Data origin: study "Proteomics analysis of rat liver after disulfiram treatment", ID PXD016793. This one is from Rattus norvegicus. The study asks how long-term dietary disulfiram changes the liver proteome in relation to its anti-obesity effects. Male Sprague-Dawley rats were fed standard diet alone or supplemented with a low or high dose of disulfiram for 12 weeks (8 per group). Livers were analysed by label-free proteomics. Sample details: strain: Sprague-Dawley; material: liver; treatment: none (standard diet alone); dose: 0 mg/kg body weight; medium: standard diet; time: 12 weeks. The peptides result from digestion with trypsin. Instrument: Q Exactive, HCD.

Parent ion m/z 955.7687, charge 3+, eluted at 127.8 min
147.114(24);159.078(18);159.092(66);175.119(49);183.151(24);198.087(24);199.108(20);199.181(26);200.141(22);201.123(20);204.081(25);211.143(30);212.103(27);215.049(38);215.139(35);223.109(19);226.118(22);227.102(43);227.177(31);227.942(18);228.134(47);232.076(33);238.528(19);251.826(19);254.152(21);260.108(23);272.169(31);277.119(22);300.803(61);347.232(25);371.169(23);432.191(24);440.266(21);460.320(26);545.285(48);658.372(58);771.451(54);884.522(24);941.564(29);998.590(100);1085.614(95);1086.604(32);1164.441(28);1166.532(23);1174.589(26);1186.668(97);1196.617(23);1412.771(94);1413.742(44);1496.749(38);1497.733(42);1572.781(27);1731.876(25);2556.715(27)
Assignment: AC[Carbamidomethyl]GNM[Oxidation]FGLMHGTC[Carbamidomethyl]PETSGGLLIC[Carbamidomethyl]LPR
Reliability: 0.55
Also possible: AC[Carbamidomethyl]GNMFGLM[Oxidation]HGTC[Carbamidomethyl]PETSGGLLIC[Carbamidomethyl]LPR - 0.45
Precursor neutral mass: 2864.284 Da
Identified fragments for the leading candidate: 998.590 y9 | 1186.668 y11 | 1085.614 y10 | 1412.771 y13 | 658.372 y5 | 771.451 y6 | 175.119 y1 | 545.285 y4 | 228.134 int(GGL) | 232.076 b2 | 272.169 y2 | 941.564 y8 | 1572.781 y14 | 204.081 a2 | 884.522 y7